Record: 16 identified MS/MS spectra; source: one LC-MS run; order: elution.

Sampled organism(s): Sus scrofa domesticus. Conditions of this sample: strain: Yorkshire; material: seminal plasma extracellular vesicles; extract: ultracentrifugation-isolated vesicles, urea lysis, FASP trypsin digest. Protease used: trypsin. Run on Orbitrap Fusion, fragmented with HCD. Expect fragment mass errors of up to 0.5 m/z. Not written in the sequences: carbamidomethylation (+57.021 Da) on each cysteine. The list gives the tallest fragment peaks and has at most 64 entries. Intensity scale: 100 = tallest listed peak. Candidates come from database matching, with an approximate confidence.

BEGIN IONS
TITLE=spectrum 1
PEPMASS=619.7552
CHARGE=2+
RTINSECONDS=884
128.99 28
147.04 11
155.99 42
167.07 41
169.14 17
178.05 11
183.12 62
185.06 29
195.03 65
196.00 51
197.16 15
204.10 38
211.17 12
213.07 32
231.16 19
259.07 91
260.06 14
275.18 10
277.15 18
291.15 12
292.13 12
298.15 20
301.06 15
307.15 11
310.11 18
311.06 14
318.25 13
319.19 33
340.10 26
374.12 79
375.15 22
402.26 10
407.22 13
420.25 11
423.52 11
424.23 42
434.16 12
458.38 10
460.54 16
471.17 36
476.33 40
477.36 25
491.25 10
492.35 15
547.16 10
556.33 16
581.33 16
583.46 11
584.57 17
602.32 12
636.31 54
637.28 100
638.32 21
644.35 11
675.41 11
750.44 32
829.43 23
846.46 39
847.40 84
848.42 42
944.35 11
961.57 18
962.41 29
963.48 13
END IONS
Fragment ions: 147.04 is y1+ | 204.10 is y2+ | 319.19 is y3+ | 420.25 is y4+ | 637.28 is y6+ | 750.44 is y7+ | 847.40 is y8+ | 424.23 is y8++ | 962.41 is y9+ | 277.15 is b2+ | 602.32 is b5+ | 402.26 is y4-H2O+ | 829.43 is y8-H2O+ | 259.07 is b2-H2O+ | 374.12 is b3-H2O+ | 471.17 is b4-H2O+ | 375.15 is b3-H2O+ M+1 | 638.32 is y6+ M+1 | 848.42 is y8+ M+1 | 963.48 is y9+ M+1
Ranking: {"EM[Oxidation]DPICGTN[Deamidated]GK": "fairly high, 90%"}
Elemental formula: C48H79N13O21S2 | Monoisotopic mass: 1237.4955 Da | Bond coverage: 8 of 10 | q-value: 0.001 | Observed mass: 1237.496 Da

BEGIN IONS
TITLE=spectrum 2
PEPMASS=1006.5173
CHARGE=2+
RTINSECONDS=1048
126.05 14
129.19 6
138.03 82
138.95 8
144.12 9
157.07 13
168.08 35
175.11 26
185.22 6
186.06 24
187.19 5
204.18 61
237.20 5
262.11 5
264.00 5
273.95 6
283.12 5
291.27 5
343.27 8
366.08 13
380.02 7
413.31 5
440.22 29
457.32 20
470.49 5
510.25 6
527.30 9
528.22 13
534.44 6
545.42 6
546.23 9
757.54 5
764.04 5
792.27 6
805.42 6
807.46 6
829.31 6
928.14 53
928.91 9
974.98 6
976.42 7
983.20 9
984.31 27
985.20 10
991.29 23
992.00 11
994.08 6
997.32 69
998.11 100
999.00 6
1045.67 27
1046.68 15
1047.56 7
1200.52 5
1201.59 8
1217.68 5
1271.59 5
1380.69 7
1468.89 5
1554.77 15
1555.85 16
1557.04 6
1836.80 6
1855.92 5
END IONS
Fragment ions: 175.11 is y1+ | 457.32 is y4+ | 510.25 is y10++ | 1217.68 is y12+ | 928.14 is y19++ | 1380.69 is b14+ | 1554.77 is b16+ | 157.07 is y1-H2O+ | 343.27 is y3-NH3+ | 440.22 is y4-NH3+ | 527.30 is y5-NH3+ | 1200.52 is y12-NH3+ | 237.20 is b2-NH3+ | 129.19 is a1+ | 997.32 is p-H2O++ | 1555.85 is b16+ M+1
Ranking: {"RPPGPTTSPTSTSLSSPGQR picked at isotope +1": "fairly high, 90%"}
Elemental formula: C83H139N27O31 | Monoisotopic mass: 2010.0130 Da | Bond coverage: 6 of 19 | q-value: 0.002 | Observed mass: 2011.020 Da (M+1 peak)

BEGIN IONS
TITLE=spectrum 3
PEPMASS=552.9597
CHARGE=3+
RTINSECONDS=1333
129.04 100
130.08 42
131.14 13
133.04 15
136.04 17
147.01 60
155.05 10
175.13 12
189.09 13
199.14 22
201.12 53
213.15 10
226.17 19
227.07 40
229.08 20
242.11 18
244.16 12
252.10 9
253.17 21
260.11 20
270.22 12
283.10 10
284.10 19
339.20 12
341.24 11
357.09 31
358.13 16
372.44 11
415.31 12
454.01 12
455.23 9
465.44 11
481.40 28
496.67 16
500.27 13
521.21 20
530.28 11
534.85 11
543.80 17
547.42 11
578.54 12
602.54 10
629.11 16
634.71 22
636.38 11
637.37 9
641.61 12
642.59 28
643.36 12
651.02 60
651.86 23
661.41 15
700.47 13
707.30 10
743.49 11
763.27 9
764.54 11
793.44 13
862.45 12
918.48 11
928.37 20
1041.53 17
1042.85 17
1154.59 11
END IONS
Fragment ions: 147.01 is y1+ | 260.11 is y2+ | 793.44 is y6+ | 602.54 is y10++ | 651.02 is y11++ | 707.30 is y12++ | 244.16 is b2+ | 357.09 is b3+ | 454.01 is b4+ | 496.67 is b9++ | 578.54 is b10++ | 129.04 is y1-H2O+ | 242.11 is y2-H2O+ | 227.07 is b2-NH3+ | 339.20 is b3-H2O+ | 136.04 is imm. Y
Ranking: {"KN[Deamidated]IPEGSHQYELLK": "high, 98%"}
Elemental formula: C74H117N19O24 | Monoisotopic mass: 1655.8519 Da | Bond coverage: 8 of 13 | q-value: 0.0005 | Observed mass: 1655.857 Da

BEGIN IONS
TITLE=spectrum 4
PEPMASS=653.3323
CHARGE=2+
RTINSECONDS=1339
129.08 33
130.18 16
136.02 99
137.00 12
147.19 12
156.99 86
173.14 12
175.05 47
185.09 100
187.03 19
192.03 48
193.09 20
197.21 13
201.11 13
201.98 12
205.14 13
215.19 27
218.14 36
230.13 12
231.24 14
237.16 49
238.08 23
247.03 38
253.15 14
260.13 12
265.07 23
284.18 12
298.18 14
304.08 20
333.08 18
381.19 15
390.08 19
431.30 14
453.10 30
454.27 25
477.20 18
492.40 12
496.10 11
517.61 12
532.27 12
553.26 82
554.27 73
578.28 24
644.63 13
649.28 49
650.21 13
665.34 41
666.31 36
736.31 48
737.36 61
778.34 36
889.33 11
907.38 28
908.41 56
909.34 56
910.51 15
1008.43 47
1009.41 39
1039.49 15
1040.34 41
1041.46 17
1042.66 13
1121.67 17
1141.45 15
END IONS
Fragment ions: 147.19 is y1+ | 218.14 is y2+ | 333.08 is y3+ | 390.08 is y4+ | 477.20 is y5+ | 578.28 is y6+ | 649.28 is y7+ | 778.34 is y8+ | 907.38 is y9+ | 1008.43 is y10+ | 185.09 is b2+ | 298.18 is b3+ | 129.08 is y1-H2O+ | 201.11 is y2-NH3+ | 889.33 is y9-H2O+ | 381.19 is b4-H2O+ | 1141.45 is b12-H2O+ | 156.99 is a2+ | 650.21 is y7+ M+1 | 1009.41 is y10+ M+1
Ranking: {"ALLTEEATSGN[Deamidated]AK": "high, 98%"}
Elemental formula: C54H92N14O23 | Monoisotopic mass: 1304.6460 Da | Bond coverage: 11 of 12 | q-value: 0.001 | Observed mass: 1304.650 Da

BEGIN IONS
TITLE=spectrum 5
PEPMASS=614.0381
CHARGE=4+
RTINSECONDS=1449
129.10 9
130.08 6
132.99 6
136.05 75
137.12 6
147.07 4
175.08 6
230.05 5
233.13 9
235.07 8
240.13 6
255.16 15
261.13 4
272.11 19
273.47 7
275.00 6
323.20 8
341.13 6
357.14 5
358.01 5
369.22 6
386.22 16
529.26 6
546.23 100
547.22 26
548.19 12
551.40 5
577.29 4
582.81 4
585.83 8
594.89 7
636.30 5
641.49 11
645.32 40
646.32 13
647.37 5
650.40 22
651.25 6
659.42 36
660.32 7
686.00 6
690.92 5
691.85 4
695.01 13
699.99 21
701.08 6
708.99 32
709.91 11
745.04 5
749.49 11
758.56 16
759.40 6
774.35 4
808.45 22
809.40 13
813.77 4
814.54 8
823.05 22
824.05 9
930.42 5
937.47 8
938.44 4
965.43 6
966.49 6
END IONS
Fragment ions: 175.08 is y1+ | 272.11 is y2+ | 386.22 is y3+ | 546.23 is y4+ | 645.32 is y5+ | 323.20 is y5++ | 808.45 is y6+ | 937.47 is y7+ | 745.04 is y12++ | 551.40 is b9++ | 594.89 is b10++ | 659.42 is b11++ | 708.99 is b12++ | 758.56 is b13++ | 823.05 is b14++ | 255.16 is y2-NH3+ | 369.22 is y3-NH3+ | 529.26 is y4-NH3+ | 341.13 is b3-H2O+ | 699.99 is b12-H2O++ | 749.49 is b13-H2O++ | 136.05 is imm. Y | 547.22 is y4+ M+1 | 646.32 is y5+ M+1 | 809.40 is y6+ M+1 | 938.44 is y7+ M+1
Ranking: {"ETQKGEYQHSEVVEYVCNPR picked at isotope +1": "high, 99%"}
Elemental formula: C104H158N30O37S | Monoisotopic mass: 2451.1125 Da | Bond coverage: 12 of 19 | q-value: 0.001 | Observed mass: 2452.123 Da (M+1 peak)

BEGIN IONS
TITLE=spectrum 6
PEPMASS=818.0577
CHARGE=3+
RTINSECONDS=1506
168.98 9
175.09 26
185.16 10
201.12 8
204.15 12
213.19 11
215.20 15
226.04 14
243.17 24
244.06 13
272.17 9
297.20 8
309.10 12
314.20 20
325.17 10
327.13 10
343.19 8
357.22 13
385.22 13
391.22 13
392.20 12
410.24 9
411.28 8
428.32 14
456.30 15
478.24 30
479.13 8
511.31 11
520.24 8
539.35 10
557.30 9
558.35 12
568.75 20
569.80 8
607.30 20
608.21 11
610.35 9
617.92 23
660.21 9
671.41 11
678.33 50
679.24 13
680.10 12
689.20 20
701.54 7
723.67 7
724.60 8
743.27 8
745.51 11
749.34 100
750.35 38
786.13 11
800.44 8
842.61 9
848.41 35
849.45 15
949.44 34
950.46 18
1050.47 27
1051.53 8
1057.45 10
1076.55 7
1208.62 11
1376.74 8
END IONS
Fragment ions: 175.09 is y1+ | 391.22 is y3+ | 478.24 is y4+ | 607.30 is y5+ | 678.33 is y6+ | 749.34 is y7+ | 848.41 is y8+ | 949.44 is y9+ | 1050.47 is y10+ | 1208.62 is y12+ | 1376.74 is y14+ | 689.20 is y14++ | 243.17 is b2+ | 314.20 is b3+ | 385.22 is b4+ | 456.30 is b5+ | 557.30 is b6+ | 701.54 is b16++ | 297.20 is b3-NH3+ | 539.35 is b6-H2O+ | 610.35 is b7-H2O+ | 1057.45 is b12-H2O+ | 215.20 is a2+ | 357.22 is a4+ | 479.13 is y4+ M+1 | 679.24 is y6+ M+1 | 750.35 is y7+ M+1 | 849.45 is y8+ M+1 | 950.46 is y9+ M+1 | 1051.53 is y10+ M+1
Ranking: {"LEAAATADTSGSPAGTTTVAAESSER picked at isotope +1": "high, 99%"}
Elemental formula: C98H163N29O44 | Monoisotopic mass: 2450.1409 Da | Bond coverage: 16 of 25 | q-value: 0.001 | Observed mass: 2451.151 Da (M+1 peak)

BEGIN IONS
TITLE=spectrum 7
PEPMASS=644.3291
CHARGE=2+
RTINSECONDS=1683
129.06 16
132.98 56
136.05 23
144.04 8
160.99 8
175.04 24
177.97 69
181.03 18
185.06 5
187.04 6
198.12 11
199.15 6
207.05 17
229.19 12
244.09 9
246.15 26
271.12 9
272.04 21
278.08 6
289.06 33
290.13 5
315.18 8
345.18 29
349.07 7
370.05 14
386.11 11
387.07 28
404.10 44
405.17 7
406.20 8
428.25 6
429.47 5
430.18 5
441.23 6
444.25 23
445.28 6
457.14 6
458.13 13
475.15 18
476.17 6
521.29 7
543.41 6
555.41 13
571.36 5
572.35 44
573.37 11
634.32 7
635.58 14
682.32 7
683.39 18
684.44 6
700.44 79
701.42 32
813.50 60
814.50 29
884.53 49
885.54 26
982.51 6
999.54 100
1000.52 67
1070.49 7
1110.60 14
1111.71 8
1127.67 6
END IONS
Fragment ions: 175.04 is y1+ | 246.15 is y2+ | 345.18 is y3+ | 444.25 is y4+ | 572.35 is y5+ | 700.44 is y6+ | 813.50 is y7+ | 884.53 is y8+ | 999.54 is y9+ | 1127.67 is y10+ | 289.06 is b2+ | 404.10 is b3+ | 475.15 is b4+ | 229.19 is y2-NH3+ | 682.32 is y6-H2O+ | 683.39 is y6-NH3+ | 982.51 is y9-NH3+ | 1110.60 is y10-NH3+ | 271.12 is b2-H2O+ | 272.04 is b2-NH3+ | 386.11 is b3-H2O+ | 387.07 is b3-NH3+ | 457.14 is b4-H2O+ | 458.13 is b4-NH3+ | 132.98 is a1+ | 635.58 is p-H2O++ | 405.17 is b3+ M+1 | 445.28 is y4+ M+1 | 476.17 is b4+ M+1 | 573.37 is y5+ M+1 | 684.44 is y6-NH3+ M+1 | 701.42 is y6+ M+1 | 814.50 is y7+ M+1 | 885.54 is y8+ M+1 | 1000.52 is y9+ M+1 | 1111.71 is y10-NH3+ M+1
Ranking: {"CQN[Deamidated]ALQQVVAR": "high, 99%"}
Elemental formula: C52H90N18O18S | Monoisotopic mass: 1286.6401 Da | Bond coverage: 10 of 10 | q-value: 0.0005 | Observed mass: 1286.644 Da

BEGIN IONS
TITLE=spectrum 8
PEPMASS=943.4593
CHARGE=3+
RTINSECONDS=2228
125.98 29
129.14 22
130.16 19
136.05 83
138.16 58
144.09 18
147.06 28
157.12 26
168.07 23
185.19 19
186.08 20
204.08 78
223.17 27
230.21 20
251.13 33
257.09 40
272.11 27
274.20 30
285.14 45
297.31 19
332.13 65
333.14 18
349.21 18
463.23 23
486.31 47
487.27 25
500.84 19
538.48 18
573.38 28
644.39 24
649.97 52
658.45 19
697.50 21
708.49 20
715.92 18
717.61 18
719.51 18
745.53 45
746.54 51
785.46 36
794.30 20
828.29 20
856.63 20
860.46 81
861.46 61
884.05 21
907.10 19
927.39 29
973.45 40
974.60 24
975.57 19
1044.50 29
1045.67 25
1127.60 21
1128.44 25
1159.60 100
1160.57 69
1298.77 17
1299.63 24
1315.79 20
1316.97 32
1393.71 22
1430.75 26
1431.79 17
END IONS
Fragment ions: 147.06 is y1+ | 349.21 is y3+ | 486.31 is y4+ | 573.38 is y5+ | 644.39 is y6+ | 745.53 is y7+ | 860.46 is y8+ | 973.45 is y9+ | 1044.50 is y10+ | 1159.60 is y11+ | 1315.79 is y13+ | 658.45 is y13++ | 1430.75 is y14+ | 715.92 is y14++ | 794.30 is y16++ | 746.54 is y22+++ | 251.13 is b2+ | 463.23 is b4+ | 719.51 is b6+ | 856.63 is b7+ | 927.39 is b8+ | 1127.60 is b10+ | 1298.77 is b12+ | 649.97 is b12++ | 785.46 is b15++ | 1128.44 is b22++ | 129.14 is y1-H2O+ | 230.21 is y2-H2O+ | 223.17 is a2+ | 332.13 is b3-H2O+ or y3-NH3+ | 136.05 is imm. Y | 974.60 is y9+ M+1 | 1160.57 is y11+ M+1 | 1431.79 is y14+ M+1
Ranking: {"YSVLQQHAEANGVDGVDALDTASHTTK picked at isotope +1": "high, 99%"}
Elemental formula: C119H187N35O45 | Monoisotopic mass: 2826.3420 Da | Bond coverage: 22 of 26 | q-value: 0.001 | Observed mass: 2827.356 Da (M+1 peak)

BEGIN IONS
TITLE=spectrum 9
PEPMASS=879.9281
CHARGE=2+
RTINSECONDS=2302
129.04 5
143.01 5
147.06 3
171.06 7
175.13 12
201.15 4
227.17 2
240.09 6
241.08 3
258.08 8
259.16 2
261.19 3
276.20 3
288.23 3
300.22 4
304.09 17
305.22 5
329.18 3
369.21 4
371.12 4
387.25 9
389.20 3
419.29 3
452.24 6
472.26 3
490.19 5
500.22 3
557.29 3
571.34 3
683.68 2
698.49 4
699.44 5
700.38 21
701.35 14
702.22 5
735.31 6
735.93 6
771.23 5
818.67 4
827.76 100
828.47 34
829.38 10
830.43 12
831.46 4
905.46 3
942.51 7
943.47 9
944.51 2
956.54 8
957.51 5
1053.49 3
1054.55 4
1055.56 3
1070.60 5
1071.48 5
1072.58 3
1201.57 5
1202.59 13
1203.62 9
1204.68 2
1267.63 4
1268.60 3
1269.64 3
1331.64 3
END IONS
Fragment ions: 175.13 is y1+ | 304.09 is y2+ | 419.29 is y3+ | 490.19 is y4+ | 700.38 is y6+ | 829.38 is y7+ | 942.51 is y8+ | 1070.60 is y9+ | 1201.57 is y10+ | 171.06 is b2+ | 300.22 is b3+ | 557.29 is b5+ | 1268.60 is b11+ | 472.26 is y4-H2O+ | 1053.49 is y9-NH3+ | 1269.64 is b11+ M+1
Ranking: {"VAEQEMQLEPIADER picked at isotope +1": "fairly high, 95%"}
Elemental formula: C73H120N20O28S | Monoisotopic mass: 1756.8302 Da | Bond coverage: 11 of 14 | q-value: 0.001 | Observed mass: 1757.842 Da (M+1 peak)

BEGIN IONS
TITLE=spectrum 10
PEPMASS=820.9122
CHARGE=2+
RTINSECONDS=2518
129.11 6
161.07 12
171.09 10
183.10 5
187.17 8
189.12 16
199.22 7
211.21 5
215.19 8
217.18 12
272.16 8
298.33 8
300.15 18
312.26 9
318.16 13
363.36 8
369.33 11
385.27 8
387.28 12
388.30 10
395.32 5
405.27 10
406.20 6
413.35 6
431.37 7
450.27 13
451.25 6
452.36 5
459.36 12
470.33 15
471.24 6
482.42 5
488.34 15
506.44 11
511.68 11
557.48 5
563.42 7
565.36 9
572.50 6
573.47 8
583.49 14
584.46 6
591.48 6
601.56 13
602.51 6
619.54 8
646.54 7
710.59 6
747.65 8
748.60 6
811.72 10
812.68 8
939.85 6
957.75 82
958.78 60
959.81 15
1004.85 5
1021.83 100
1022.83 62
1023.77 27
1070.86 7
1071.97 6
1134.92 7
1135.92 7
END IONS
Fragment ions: 363.36 is y3+ | 450.27 is y4+ | 563.42 is y5+ | 710.59 is y6+ | 1021.83 is y9+ | 511.68 is y9++ | 1134.92 is y10+ | 189.12 is b2+ | 405.27 is b4+ | 506.44 is b5+ | 619.54 is b6+ | 171.09 is b2-H2O+ | 272.16 is b3-H2O+ | 387.28 is b4-H2O+ | 488.34 is b5-H2O+ | 601.56 is b6-H2O+ | 161.07 is a2+ | 591.48 is a6+ | 602.51 is b6-H2O+ M+1 | 1022.83 is y9+ M+1
Ranking: {"TSTDTLPLTM[Oxidation]ISSEK picked at isotope +1": "high, 99%"}
Elemental formula: C68H118N16O28S | Monoisotopic mass: 1638.8022 Da | Bond coverage: 8 of 14 | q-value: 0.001 | Observed mass: 1639.810 Da (M+1 peak)

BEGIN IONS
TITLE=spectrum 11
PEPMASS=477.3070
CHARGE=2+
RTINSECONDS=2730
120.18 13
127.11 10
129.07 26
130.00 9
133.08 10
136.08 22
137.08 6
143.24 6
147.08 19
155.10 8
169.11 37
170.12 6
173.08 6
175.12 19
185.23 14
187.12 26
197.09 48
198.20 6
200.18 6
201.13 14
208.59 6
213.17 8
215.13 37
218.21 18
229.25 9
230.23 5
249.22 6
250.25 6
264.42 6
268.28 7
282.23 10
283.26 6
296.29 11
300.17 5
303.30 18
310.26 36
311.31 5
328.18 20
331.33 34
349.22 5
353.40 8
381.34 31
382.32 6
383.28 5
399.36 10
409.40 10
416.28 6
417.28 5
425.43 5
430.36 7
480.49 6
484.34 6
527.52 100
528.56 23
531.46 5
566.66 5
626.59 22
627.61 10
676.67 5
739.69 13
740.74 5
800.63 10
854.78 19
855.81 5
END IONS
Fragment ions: 147.08 is y1+ | 218.21 is y2+ | 331.33 is y3+ | 430.36 is y4+ | 527.52 is y5+ | 264.42 is y5++ | 626.59 is y6+ | 739.69 is y7+ | 854.78 is y8+ | 215.13 is b2+ | 328.18 is b3+ | 129.07 is y1-H2O+ | 200.18 is y2-H2O+ | 201.13 is y2-NH3+ | 197.09 is b2-H2O+ | 310.26 is b3-H2O+ | 409.40 is b4-H2O+ | 187.12 is a2+ | 300.17 is a3+ | 399.36 is a4+ | 528.56 is y5+ M+1 | 627.61 is y6+ M+1 | 740.74 is y7+ M+1 | 855.81 is y8+ M+1
Ranking: {"VN[Deamidated]IVPVIAK": "high, 98%"}
Elemental formula: C45H80N10O12 | Monoisotopic mass: 952.5957 Da | Bond coverage: 8 of 8 | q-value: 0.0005 | Observed mass: 952.599 Da

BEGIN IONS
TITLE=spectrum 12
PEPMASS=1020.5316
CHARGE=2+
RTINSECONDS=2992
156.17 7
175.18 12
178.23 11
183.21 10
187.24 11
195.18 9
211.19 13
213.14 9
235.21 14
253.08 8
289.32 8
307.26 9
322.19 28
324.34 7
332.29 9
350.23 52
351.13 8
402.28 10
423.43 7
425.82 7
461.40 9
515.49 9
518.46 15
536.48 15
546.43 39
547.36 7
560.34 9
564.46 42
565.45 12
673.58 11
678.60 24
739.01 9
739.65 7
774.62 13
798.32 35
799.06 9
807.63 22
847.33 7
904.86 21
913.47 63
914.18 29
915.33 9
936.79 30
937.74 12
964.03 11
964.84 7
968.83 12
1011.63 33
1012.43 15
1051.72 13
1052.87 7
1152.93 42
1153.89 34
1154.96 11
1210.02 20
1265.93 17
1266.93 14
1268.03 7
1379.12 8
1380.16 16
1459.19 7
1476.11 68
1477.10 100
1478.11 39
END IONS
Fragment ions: 175.18 is y1+ | 289.32 is y2+ | 402.28 is y3+ | 515.49 is y4+ | 678.60 is y5+ | 807.63 is y6+ | 936.79 is y7+ | 1051.72 is y8+ | 1152.93 is y9+ | 1265.93 is y10+ | 1379.12 is y11+ | 1476.11 is y12+ | 564.46 is b5+ | 774.62 is b7+ | 1459.19 is y12-NH3+ | 798.32 is y13-H2O++ | 546.43 is b5-H2O+ | 187.24 is a2+ | 536.48 is a5+ | 547.36 is b5-H2O+ M+1 | 565.45 is b5+ M+1 | 937.74 is y7+ M+1 | 1052.87 is y8+ M+1 | 1153.89 is y9+ M+1 | 1266.93 is y10+ M+1
Ranking: {"LTPDHPLITDEEYIINR picked at isotope +1": "high, 98%"}
Elemental formula: C91H143N23O30 | Monoisotopic mass: 2038.0371 Da | Bond coverage: 12 of 16 | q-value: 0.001 | Observed mass: 2039.049 Da (M+1 peak)

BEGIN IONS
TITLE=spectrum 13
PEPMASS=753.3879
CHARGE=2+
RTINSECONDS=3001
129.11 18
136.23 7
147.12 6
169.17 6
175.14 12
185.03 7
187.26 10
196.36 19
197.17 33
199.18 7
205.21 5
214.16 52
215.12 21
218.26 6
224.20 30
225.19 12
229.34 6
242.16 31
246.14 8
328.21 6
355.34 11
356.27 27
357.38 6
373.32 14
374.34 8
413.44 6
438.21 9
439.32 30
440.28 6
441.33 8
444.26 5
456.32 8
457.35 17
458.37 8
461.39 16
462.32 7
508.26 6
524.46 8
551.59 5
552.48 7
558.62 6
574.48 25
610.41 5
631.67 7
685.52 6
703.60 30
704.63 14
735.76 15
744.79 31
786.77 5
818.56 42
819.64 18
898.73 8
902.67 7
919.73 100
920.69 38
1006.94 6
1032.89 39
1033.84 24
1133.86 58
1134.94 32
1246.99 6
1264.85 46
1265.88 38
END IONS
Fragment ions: 175.14 is y1+ | 461.39 is y4+ | 574.48 is y5+ | 703.60 is y6+ | 818.56 is y7+ | 919.73 is y8+ | 1032.89 is y9+ | 1133.86 is y10+ | 1264.85 is y11+ | 242.16 is b2+ | 373.32 is b3+ | 229.34 is y2-NH3+ | 685.52 is y6-H2O+ | 902.67 is y8-NH3+ | 1246.99 is y11-H2O+ | 224.20 is b2-H2O+ | 355.34 is b3-H2O+ | 356.27 is b3-NH3+ | 456.32 is b4-H2O+ | 457.35 is b4-NH3+ | 786.77 is b7-NH3+ | 214.16 is a2+ | 744.79 is p-H2O++ | 704.63 is y6+ M+1 | 819.64 is y7+ M+1 | 920.69 is y8+ M+1 | 1033.84 is y9+ M+1 | 1134.94 is y10+ M+1 | 1265.88 is y11+ M+1
Ranking: {"QLMTLTN[Deamidated]ELSQAR": "high, 98%"}
Elemental formula: C62H108N18O23S | Monoisotopic mass: 1504.7555 Da | Bond coverage: 9 of 12 | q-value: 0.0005 | Observed mass: 1504.761 Da

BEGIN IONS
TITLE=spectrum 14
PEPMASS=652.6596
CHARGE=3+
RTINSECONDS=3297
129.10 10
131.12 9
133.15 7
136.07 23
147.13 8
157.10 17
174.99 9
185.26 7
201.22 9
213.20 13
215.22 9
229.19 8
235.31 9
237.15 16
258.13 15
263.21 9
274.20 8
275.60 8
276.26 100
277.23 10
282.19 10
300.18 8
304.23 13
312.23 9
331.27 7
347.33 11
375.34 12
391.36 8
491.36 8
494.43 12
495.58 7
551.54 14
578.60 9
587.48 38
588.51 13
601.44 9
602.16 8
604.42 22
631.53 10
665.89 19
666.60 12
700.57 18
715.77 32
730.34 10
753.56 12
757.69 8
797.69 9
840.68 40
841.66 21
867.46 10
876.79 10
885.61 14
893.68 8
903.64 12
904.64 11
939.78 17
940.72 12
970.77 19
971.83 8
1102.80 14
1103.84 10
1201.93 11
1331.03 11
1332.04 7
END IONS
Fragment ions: 147.13 is y1+ | 347.33 is y3+ | 494.43 is y4+ | 551.54 is y5+ | 276.26 is y5++ | 753.56 is y7+ | 840.68 is y8+ | 939.78 is y9+ | 274.20 is b2+ | 604.42 is b5+ | 903.64 is b8+ | 602.16 is b11++ | 587.48 is b5-NH3+ | 885.61 is b8-H2O+ | 588.51 is b5-NH3+ M+1 | 940.72 is y9+ M+1
Ranking: {"LCSENPDSIVSTTGFSIK picked at isotope +1": "fairly high, 90%"}
Elemental formula: C83H135N21O31S | Monoisotopic mass: 1953.9354 Da | Bond coverage: 10 of 17 | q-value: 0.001 | Observed mass: 1954.957 Da (M+1 peak)

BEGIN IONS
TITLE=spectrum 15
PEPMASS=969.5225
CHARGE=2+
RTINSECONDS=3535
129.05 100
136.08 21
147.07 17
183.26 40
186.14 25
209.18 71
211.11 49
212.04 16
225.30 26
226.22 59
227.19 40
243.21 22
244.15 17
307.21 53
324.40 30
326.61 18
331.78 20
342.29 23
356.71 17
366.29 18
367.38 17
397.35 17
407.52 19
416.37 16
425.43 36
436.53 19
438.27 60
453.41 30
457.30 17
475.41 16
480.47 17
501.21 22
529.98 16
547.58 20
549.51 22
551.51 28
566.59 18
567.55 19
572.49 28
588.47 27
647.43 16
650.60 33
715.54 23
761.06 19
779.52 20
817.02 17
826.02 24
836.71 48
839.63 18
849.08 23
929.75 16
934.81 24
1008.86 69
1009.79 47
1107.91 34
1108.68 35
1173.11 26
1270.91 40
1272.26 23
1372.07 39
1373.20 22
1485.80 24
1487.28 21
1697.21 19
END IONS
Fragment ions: 307.21 is y2+ | 438.27 is y3+ | 551.51 is y4+ | 650.60 is y5+ | 836.71 is y7+ | 1008.86 is y9+ | 1107.91 is y10+ | 1270.91 is y11+ | 1372.07 is y12+ | 243.21 is b2+ | 453.41 is b4+ | 566.59 is b5+ | 929.75 is b8+ | 225.30 is b2-H2O+ | 226.22 is b2-NH3+ | 436.53 is b4-NH3+ | 549.51 is b5-NH3+ | 425.43 is a4+ | 136.08 is imm. Y | 1009.79 is y9+ M+1 | 1373.20 is y12+ M+1
Ranking: {"NKPLITYVGDSVVLMCK picked at isotope +1": "high, 99%"}
Elemental formula: C86H145N21O25S2 | Monoisotopic mass: 1936.0162 Da | Bond coverage: 11 of 16 | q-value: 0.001 | Observed mass: 1937.030 Da (M+1 peak)

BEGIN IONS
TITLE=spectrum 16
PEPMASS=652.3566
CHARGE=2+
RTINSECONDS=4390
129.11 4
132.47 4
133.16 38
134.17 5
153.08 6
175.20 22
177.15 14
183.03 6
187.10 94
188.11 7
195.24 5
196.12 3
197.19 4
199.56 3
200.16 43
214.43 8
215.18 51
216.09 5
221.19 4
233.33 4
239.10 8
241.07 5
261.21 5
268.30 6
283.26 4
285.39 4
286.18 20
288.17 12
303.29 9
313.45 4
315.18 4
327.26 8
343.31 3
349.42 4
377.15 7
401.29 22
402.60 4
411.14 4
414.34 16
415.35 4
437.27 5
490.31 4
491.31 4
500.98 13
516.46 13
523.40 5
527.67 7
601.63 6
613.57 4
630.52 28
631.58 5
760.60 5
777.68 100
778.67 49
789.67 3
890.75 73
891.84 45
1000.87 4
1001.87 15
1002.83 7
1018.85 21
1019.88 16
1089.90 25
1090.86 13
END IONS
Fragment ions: 175.20 is y1+ | 288.17 is y2+ | 401.29 is y3+ | 516.46 is y4+ | 630.52 is y5+ | 777.68 is y6+ | 890.75 is y7+ | 1018.85 is y8+ | 1089.90 is y9+ | 215.18 is b2+ | 286.18 is b3+ | 414.34 is b4+ | 613.57 is y5-NH3+ | 197.19 is b2-H2O+ | 268.30 is b3-H2O+ | 187.10 is a2+ | 415.35 is b4+ M+1 | 631.58 is y5+ M+1 | 778.67 is y6+ M+1 | 891.84 is y7+ M+1 | 1019.88 is y8+ M+1 | 1090.86 is y9+ M+1
Ranking: {"DVAQIFNN[Deamidated]ILR": "fairly high, 95%"}
Elemental formula: C58H94N16O18 | Monoisotopic mass: 1302.6932 Da | Bond coverage: 9 of 10 | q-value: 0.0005 | Observed mass: 1302.699 Da